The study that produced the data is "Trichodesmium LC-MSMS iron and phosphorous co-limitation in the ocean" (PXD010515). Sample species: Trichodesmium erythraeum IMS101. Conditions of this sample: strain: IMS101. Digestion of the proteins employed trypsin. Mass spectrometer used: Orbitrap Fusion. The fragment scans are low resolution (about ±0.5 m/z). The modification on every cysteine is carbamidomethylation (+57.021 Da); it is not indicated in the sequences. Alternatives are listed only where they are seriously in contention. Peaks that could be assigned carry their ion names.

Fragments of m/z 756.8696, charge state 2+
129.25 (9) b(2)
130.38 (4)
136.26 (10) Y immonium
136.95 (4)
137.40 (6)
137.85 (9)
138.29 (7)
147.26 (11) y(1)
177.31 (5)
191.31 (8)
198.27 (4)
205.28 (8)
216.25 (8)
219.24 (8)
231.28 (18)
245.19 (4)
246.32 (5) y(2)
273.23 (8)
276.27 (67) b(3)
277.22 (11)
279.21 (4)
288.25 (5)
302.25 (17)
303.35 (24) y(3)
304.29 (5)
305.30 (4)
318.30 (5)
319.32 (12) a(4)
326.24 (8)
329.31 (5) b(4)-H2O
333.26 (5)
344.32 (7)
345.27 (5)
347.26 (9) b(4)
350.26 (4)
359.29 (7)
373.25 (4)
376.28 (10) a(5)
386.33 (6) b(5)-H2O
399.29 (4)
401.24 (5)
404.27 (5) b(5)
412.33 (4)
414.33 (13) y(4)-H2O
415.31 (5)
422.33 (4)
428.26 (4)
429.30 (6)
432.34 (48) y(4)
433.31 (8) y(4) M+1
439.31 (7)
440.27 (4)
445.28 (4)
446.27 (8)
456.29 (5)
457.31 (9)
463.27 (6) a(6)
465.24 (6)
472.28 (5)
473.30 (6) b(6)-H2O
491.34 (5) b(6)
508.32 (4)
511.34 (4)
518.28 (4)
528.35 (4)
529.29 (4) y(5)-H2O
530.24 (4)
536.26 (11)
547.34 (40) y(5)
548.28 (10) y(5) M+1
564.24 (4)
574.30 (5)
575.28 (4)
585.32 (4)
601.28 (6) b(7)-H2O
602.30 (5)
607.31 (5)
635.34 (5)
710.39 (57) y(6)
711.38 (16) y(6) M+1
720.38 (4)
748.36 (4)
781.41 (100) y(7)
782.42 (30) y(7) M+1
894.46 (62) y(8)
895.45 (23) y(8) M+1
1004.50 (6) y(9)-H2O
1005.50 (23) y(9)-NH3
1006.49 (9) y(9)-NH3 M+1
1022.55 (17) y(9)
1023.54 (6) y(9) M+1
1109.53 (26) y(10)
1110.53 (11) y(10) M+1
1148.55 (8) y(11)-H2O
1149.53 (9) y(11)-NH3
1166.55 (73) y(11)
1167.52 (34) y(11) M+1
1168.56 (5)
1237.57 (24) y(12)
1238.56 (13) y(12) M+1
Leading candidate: AGFAGSQLAYDEGVK
Est. probability: 0.99
Chemical formula: C67H101N17O23; Calculated mass: 1511.7256 Da; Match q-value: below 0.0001